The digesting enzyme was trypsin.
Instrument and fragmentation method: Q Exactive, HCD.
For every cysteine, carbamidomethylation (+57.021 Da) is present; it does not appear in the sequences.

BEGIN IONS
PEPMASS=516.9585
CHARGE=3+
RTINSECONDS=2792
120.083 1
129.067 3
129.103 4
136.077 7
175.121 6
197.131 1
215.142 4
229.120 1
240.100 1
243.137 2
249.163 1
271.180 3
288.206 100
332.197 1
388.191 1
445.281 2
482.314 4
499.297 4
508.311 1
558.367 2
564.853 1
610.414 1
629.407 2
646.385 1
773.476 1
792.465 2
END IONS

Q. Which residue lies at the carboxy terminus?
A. Arginine, symbol R.

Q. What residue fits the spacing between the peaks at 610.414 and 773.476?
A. It works out to 163.062, which fits tyrosine (Y) (residue mass 163.063).

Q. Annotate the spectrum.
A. 136.077: imm(Y); 175.121: y1; 482.314: y4; 499.297: y8-H2O++; 508.311: y8++; 773.476: y6; 646.385: y10++; 564.853: y9++; 240.100: b2-H2O; 610.414: y5

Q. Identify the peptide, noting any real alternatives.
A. EQYLELYKPLPR, secure

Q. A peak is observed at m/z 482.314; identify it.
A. At m/z 482.314 the ion is y4, which denotes the last 4 residues (PLPR), charge 1+.

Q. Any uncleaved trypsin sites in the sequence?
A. There are none.

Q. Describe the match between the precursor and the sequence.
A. The m/z calculates to 516.9522, so the error is +12.2 ppm.

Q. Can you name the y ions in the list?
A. y1, y4, y5, y6, y8, y9 and y10.